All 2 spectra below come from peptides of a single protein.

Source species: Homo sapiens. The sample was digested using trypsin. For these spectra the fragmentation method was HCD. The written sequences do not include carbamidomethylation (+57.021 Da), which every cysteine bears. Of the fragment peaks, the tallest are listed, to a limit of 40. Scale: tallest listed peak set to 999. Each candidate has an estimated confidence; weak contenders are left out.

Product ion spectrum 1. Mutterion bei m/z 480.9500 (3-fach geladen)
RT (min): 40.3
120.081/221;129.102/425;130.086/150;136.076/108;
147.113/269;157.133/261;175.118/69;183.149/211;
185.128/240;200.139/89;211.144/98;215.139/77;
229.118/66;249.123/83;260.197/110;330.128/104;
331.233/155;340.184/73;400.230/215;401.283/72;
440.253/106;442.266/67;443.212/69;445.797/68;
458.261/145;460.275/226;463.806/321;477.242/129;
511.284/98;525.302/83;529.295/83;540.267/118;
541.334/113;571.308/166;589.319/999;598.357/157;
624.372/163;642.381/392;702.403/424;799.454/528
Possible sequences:
  LAKVETPLEEAIK - secure, 99%
Peak annotations: 129.102 [y1-H2O] | 130.086 [y1-NH3] | 147.113 [y1] | 157.133 [a2] | 183.149 [int. PL-CO] | 185.128 [b2] | 200.139 [int. AK] | 211.144 [int. PL] | 229.118 [int. VE] | 260.197 [y2] | 330.128 [int. EEA] | 331.233 [y3] | 340.184 [int. PLE] | 400.230 [y7^2] | 442.266 [y4-H2O] | 443.212 [int. LEEA] | 458.261 [int. KVET] | 460.275 [y4] | 540.267 [int. PLEEA] | 541.334 [b5] | 571.308 [y5-H2O] | 589.319 [y5] | 624.372 [b6-H2O] | 642.381 [b6] | 702.403 [y6] | 799.454 [y7]

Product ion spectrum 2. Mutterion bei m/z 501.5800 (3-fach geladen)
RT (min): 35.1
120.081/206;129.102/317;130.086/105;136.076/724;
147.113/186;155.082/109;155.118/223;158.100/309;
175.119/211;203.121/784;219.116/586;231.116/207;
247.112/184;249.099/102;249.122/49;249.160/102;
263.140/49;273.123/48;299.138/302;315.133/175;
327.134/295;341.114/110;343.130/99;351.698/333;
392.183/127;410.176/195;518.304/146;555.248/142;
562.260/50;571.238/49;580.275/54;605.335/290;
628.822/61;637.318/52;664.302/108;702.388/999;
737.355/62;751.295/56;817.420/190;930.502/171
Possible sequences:
  M(ox)VYYLDPSSQKR - secure, 99%
Peak annotations: 136.076 [imm(Y)] | 175.119 [y1] | 219.116 [a2] | 247.112 [b2] | 263.140 [int. VY] | 299.138 [int. YY-CO] | 327.134 [int. YY] | 351.698 [y6^2] | 392.183 [int. YLD] | 410.176 [b3] | 518.304 [y4] | 555.248 [int. YYLD] | 605.335 [y5] | 628.822 [y10^2] | 702.388 [y6] | 737.355 [b6-CH4SO] | 817.420 [y7] | 930.502 [y8]

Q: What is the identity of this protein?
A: N-alpha-acetyltransferase 15, NatA auxiliary subunit (NAA15, Q9BXJ9).

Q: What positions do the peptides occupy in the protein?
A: LAKVETPLEEAIK (647-659), MVYYLDPSSQKR (771-782).

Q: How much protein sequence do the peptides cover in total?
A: They cover 3% of the protein, 25 of its 866 residues.